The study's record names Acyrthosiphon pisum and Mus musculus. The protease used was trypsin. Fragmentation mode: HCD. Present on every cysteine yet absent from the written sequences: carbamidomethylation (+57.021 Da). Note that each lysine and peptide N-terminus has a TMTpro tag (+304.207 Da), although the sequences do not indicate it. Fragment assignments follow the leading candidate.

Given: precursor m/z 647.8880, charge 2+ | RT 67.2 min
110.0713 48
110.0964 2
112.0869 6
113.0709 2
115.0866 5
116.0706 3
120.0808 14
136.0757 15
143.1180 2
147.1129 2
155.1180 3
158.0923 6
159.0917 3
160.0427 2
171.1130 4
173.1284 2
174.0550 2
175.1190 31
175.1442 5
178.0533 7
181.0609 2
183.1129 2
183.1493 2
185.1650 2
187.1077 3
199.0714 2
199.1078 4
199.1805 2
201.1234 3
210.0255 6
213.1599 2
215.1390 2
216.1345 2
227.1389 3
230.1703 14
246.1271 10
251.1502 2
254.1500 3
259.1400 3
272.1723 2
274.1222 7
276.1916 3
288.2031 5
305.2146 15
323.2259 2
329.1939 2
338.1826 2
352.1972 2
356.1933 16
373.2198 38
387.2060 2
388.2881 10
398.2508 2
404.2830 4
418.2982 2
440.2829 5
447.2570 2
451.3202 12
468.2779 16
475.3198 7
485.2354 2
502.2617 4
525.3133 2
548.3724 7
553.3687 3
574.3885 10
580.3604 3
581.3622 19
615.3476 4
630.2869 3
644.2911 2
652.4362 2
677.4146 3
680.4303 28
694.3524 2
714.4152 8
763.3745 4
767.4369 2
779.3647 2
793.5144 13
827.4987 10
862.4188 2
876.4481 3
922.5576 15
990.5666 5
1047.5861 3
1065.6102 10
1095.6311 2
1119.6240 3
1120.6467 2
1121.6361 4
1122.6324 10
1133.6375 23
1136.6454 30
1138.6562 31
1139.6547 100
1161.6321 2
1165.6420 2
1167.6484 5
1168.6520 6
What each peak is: 175.1190 = y1 +R | 373.2198 = y3 +PT | 502.2617 = y4 +E | 615.3476 = y5 +I | 714.4152 = y6 +V | 827.4987 = y7 +I | 468.2779 = b1 +Y | 581.3622 = b2 +I | 680.4303 = b3 +V | 793.5144 = b4 +I | 922.5576 = b5 +E | 158.0923 = y1-NH3 | 259.1400 = y2-NH3 | 356.1933 = y3-NH3 | 485.2354 = y4-NH3 | 440.2829 = a1 | 553.3687 = a2 | 652.4362 = a3 | 112.0869 = imm. R-NH3 | 136.0757 = imm. Y | 305.2146 = intact tag
Ranking:
#1 YIVIEPTR - 99%
PTMs: only the fixed ones
Molecular formula: C54[13C]7H100N12[15N]2O16
Mass error: -0.2 ppm
Share of listed intensity explained: 33%
Bond coverage: 6 of 7
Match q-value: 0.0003
Taxon: Mus musculus
Order taken from the database: P6-T7